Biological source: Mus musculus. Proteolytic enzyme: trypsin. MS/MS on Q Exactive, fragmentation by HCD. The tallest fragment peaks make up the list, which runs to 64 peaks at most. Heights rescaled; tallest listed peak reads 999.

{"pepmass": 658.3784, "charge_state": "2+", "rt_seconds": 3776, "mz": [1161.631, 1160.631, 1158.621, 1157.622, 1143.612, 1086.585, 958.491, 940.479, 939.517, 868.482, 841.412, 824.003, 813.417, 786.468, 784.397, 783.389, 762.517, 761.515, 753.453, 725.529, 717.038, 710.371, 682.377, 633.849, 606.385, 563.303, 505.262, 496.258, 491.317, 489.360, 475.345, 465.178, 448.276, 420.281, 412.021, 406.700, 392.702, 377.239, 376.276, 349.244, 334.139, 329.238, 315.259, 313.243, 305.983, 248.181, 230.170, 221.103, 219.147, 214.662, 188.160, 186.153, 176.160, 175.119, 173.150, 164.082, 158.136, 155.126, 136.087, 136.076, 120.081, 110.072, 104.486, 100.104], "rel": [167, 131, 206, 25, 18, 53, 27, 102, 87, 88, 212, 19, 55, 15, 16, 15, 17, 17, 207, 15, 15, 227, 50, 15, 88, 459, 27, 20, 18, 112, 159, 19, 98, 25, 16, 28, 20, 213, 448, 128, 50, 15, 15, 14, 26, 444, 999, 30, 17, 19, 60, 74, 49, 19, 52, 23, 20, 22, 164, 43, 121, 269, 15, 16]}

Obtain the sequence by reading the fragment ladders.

Precursor at m/z 658.3784 and 2+, hence neutral mass 1314.742 Da.

y series, reading in from the C-terminus, initial value water plus a proton (19.018):
y1 376.276: +357.258 = K(+229.16)
y2 475.345: +99.069 = V
y3 606.385: +131.040 = M
y4 753.453: +147.068 = F
y5 868.482: +115.029 = D
y6 939.517: +71.035 = A
MH+ minus the last y ion: 376.23 = F with the terminal +229.16

b ions: N-terminus first, starting mass one proton (1.007):
b1 377.239: +376.232 = F with the terminal +229.16
b2 448.276: +71.037 = A
b3 563.303: +115.027 = D
b4 710.371: +147.068 = F
b5 841.412: +131.041 = M
b6 940.479: +99.067 = V
(MH+ - H2O) less the final b ion: 357.26 = K(+229.16)

Peptide: (tmt)-FADFMVK(tmt) | calculated mass: 1314.741 Da.

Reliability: 99%
Explained peaks:
376.28	y1
475.35	y2
606.39	y3
753.45	y4
868.48	y5
939.52	y6
377.24	b1
448.28	b2
563.30	b3
710.37	b4
841.41	b5
940.48	b6
349.24	a1
420.28	a2
682.38	a4
813.42	a5
334.14	internal ADF
465.18	internal ADFM
120.08	F immonium
230.17	whole tag